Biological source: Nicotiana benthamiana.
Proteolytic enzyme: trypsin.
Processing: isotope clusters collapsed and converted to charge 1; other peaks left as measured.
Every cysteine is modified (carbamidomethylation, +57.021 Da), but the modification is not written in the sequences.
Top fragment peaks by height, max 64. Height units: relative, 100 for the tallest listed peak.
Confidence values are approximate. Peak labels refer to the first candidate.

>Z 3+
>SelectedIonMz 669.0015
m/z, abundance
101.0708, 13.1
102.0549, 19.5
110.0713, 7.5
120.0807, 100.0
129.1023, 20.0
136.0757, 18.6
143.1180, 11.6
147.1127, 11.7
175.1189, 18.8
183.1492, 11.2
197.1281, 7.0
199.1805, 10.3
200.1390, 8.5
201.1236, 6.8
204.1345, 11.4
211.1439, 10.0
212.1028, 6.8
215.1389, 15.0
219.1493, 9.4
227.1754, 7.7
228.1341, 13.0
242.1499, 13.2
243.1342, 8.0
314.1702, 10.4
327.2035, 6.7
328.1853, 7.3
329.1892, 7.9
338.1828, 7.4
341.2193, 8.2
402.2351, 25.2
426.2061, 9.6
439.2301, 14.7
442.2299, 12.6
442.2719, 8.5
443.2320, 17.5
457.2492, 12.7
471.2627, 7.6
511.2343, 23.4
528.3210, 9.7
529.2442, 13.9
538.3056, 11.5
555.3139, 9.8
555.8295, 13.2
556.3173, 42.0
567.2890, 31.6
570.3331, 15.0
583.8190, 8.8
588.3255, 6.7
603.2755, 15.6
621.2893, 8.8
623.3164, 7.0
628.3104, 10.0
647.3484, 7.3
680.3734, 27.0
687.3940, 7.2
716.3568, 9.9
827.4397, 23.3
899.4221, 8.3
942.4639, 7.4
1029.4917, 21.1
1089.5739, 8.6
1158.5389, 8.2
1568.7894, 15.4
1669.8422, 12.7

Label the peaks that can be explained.
y1 +R 175.1189; y2 +Y 338.1828; y3 +T 439.2301; y4 +Q 567.2890; y5 +L 680.3734; y6 +F 827.4397; y7 +D 942.4639; y8 +S 1029.4917; y9 +E 1158.5389; b2 +EL 243.1342; b5 +SQY 621.2893; b5-H2O 603.2755; b6-H2O 716.3568; a1 102.0549; a2 215.1389; imm Q 101.0708; imm F 120.0807; imm Y 136.0757

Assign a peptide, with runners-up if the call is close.
- ELSQYLLESDFLQTYR	0.99

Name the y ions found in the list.
y1, y2, y3, y4, y5, y6, y7, y8 and y9.

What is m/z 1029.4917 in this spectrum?
m/z 1029.4917, ion y8, the last 8 residues (SDFLQTYR), charge 1+.